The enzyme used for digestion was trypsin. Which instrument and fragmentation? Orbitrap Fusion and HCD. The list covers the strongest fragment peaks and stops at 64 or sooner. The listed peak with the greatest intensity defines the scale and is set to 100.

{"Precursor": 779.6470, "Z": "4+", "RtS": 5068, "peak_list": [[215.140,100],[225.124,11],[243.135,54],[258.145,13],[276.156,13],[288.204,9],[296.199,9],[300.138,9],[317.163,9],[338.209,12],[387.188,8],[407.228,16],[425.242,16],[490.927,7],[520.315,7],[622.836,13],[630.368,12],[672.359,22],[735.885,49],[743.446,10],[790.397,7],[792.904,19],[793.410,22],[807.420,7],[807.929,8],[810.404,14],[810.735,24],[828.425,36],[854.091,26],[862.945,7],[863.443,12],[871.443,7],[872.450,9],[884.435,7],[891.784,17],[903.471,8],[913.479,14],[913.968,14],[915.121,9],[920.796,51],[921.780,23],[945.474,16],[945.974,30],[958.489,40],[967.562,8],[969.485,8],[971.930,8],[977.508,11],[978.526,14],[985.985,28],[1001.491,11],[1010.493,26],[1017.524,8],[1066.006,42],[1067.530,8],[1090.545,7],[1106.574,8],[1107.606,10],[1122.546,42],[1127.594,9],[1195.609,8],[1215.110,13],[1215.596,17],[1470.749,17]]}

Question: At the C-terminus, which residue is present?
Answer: K, lysine.

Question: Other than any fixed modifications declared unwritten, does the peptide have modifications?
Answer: Yes, the peptide bears carbamidomethylation on K7 and carbamidomethylation on C9.

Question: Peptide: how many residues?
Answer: Number of residues: 26.

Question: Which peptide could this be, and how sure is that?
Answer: EIISLMK[Carbamidomethyl]LC[Carbamidomethyl]WEANPEARPTFPGIEEK
Chance of being right: 0.85
Close rivals: another sequence or form [0.15]

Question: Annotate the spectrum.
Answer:
215.140: a(2)
225.124: b(2)-18
243.135: b(2)
258.145: y(2)-18
276.156: y(2)
317.163: internal MK[Carbamidomethyl]
338.209: b(3)-18
387.188: y(3)-18
425.242: b(4)-18
490.927: y(13)^3
622.836: y(11)^2
672.359: y(6)
735.885: y(13)^2
792.904: y(14)^2
793.410: y(14)^2 13C
810.404: y(20)^3
810.735: y(20)^3 13C
828.425: y(15)^2
854.091: y(21)^3
862.945: b(14)-18^2
863.443: b(14)-18^2 13C
884.435: y(16)-17^2
891.784: y(22)^3
920.796: y(23)^3
958.489: y(24)^3
967.562: b(8)-18
985.985: y(17)^2
1017.524: y(9)
1066.006: y(18)^2
1122.546: y(19)^2
1127.594: b(9)-18
1215.110: y(20)^2
1470.749: y(13)

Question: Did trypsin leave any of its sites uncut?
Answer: Zero.

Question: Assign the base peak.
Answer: The ion observed at m/z 215.140 is a(2). It represents the first 2 residues (EI), charge 1+, minus CO.

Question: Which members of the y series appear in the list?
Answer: y2, y6, y9, y11, y13, y14, y15, y17, y18, y19, y20, y21, y22, y23 and y24.

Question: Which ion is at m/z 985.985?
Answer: Identity of m/z 985.985: y(17)^2 - the last 17 residues (WEANPEARPTFPGIEEK), charge 2+.